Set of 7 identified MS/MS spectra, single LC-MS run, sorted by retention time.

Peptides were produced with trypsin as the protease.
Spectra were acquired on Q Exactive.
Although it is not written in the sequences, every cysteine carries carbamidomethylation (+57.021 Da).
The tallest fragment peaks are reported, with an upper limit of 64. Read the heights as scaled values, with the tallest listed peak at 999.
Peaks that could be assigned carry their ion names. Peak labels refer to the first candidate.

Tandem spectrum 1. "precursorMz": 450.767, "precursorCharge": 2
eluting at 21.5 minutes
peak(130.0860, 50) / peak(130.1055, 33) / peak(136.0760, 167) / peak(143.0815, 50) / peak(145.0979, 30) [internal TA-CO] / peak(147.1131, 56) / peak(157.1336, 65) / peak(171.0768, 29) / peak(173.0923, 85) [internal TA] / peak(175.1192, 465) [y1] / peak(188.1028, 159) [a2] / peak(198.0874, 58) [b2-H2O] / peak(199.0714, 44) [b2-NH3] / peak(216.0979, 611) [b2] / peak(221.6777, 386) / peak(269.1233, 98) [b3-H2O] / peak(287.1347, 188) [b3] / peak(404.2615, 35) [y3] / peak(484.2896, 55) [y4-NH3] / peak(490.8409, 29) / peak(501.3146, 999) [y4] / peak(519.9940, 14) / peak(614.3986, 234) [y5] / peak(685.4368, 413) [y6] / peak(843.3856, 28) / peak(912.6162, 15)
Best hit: NTAIPTKR
Estimated confidence: 99%
Not ruled out: none
Theoretical neutral mass: 899.5189 Da
Share of listed intensity explained: 79%

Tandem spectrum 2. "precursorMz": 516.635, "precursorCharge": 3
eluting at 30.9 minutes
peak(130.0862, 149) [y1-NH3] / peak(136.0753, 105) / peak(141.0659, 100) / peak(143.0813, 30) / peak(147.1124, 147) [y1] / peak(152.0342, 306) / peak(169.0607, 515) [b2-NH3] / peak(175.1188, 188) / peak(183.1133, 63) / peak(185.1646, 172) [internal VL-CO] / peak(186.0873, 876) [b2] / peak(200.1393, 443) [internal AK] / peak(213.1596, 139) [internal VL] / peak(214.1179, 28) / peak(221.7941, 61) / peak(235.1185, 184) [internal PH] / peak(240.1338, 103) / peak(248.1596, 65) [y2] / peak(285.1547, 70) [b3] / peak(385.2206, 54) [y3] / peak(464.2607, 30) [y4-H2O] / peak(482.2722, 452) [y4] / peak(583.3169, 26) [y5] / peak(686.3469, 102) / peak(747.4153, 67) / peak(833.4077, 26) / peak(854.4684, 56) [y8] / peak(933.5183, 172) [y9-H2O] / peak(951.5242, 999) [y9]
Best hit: GQVLAKPGTITPHTK
Estimated confidence: 99%
Not ruled out: none
Theoretical neutral mass: 1546.8831 Da
Share of listed intensity explained: 79%

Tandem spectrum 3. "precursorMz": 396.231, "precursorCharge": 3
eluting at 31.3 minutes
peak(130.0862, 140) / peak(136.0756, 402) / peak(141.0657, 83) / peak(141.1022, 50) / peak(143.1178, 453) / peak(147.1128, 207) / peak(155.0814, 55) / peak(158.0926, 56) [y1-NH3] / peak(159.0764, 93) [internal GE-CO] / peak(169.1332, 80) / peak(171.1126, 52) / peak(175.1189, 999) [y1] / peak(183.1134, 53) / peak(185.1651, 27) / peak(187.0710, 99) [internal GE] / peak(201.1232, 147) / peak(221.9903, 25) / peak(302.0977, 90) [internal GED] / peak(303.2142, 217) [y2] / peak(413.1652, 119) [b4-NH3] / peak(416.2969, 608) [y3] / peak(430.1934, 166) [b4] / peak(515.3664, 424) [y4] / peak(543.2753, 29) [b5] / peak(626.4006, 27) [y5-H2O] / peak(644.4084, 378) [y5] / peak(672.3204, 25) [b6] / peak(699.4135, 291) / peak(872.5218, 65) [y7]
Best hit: KGEDIEVLKR
Estimated confidence: 99%
Not ruled out: none
Theoretical neutral mass: 1185.6717 Da
Share of listed intensity explained: 62%

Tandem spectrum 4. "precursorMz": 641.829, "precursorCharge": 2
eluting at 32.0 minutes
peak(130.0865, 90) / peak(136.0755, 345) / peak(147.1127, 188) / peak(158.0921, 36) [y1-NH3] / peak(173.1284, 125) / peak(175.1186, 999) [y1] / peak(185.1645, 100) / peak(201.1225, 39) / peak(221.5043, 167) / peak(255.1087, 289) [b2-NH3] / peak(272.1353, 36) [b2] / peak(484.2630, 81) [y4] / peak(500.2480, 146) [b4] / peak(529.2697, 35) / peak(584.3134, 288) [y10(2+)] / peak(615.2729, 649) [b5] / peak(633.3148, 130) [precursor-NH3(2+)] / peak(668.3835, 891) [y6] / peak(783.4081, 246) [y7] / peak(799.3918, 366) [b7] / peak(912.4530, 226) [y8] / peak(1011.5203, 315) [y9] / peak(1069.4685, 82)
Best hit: DRVEDALHATR
Estimated confidence: 99%
Not ruled out: none
Theoretical neutral mass: 1281.6426 Da
Share of listed intensity explained: 80%

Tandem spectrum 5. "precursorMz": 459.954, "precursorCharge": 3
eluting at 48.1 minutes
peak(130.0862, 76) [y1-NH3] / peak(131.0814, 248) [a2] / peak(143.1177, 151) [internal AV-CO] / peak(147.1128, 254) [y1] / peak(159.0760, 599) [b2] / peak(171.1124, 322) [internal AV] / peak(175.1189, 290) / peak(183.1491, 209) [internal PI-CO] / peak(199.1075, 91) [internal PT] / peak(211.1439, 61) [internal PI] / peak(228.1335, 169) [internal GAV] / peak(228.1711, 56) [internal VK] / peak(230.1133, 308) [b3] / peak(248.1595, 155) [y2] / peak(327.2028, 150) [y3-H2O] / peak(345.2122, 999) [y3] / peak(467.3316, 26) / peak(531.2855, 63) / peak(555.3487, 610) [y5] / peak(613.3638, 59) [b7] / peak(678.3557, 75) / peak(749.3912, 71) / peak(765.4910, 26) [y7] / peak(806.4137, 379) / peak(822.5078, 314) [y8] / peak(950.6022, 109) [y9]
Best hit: TGAVVKGPIPLPTK
Estimated confidence: 99%
Not ruled out: none
Theoretical neutral mass: 1376.8391 Da
Share of listed intensity explained: 85%

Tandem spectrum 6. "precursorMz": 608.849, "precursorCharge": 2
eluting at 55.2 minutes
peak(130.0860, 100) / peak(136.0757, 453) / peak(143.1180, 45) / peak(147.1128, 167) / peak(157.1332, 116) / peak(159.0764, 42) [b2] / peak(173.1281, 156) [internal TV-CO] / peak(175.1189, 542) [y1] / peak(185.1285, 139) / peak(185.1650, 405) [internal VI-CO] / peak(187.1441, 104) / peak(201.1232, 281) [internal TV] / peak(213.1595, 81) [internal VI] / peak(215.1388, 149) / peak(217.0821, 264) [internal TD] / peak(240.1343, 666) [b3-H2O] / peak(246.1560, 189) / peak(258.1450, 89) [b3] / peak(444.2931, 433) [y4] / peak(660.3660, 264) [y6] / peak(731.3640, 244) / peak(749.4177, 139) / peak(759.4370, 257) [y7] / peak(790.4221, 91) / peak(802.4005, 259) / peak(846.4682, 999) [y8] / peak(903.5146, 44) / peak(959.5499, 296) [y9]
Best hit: GTVISVTDGIVR
Estimated confidence: 99%
Not ruled out: none
Theoretical neutral mass: 1215.6823 Da
Share of listed intensity explained: 68%

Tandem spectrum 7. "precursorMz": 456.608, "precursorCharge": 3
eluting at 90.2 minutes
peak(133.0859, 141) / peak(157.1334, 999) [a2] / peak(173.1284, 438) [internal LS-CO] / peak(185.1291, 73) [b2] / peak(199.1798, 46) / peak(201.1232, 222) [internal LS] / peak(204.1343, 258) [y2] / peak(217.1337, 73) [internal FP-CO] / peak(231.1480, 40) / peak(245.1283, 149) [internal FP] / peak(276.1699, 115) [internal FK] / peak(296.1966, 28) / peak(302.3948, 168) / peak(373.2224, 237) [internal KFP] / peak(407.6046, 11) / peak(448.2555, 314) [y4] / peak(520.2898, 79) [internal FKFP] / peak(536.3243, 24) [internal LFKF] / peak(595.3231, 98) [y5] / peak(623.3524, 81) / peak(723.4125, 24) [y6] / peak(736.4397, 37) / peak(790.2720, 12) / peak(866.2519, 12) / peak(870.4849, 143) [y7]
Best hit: ALLSLFKFPFKG
Estimated confidence: 99%
Not ruled out: none
Theoretical neutral mass: 1366.8013 Da
Share of listed intensity explained: 85%